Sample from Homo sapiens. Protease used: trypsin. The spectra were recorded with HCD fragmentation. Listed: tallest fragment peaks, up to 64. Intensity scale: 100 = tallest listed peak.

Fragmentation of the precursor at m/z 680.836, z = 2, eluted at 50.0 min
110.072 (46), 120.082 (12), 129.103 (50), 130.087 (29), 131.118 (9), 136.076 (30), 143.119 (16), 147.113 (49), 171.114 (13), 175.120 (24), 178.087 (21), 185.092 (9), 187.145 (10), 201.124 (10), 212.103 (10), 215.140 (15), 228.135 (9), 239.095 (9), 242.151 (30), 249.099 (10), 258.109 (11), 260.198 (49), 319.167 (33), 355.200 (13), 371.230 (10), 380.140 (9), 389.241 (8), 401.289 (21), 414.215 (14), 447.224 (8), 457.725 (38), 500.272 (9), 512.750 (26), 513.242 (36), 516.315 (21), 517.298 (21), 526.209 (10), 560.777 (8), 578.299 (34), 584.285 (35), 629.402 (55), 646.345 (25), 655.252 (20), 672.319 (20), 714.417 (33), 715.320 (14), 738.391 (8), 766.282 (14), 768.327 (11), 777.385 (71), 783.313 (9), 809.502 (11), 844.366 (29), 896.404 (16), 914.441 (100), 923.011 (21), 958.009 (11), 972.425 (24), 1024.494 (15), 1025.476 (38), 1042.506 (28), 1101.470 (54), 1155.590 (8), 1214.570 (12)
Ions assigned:
mz,ion
147.11,y1
260.20,y2
389.24,y3
517.30,y4
646.35,y5
777.39,y6
914.44,y7
457.73,y7²⁺
1042.51,y8
1155.59,y9
578.30,y9²⁺
319.17,b2
447.22,b3
584.29,b4
715.32,b5
844.37,b6
972.43,b7
1101.47,b8
1214.57,b9
129.10,y1-H2O
130.09,y1-NH3
371.23,y3-H2O
500.27,y4-NH3
1024.49,y8-H2O
1025.48,y8-NH3
512.75,y8-H2O²⁺
513.24,y8-NH3²⁺
178.09,a1
672.32,precursor-NH3²⁺
242.15,int. IQ
258.11,int. EQ
526.21,int. QHME
110.07,imm(H)
136.08,imm(Y)
Suggested sequence: (ac)-YIQHMEQELK (99%)
Modified residues: acetylation on the N-terminus; Elemental formula: C60H93N15O19S; Matched intensity: 69%; Measured neutral mass: 1359.657 Da; Residues whose order the peaks leave open: none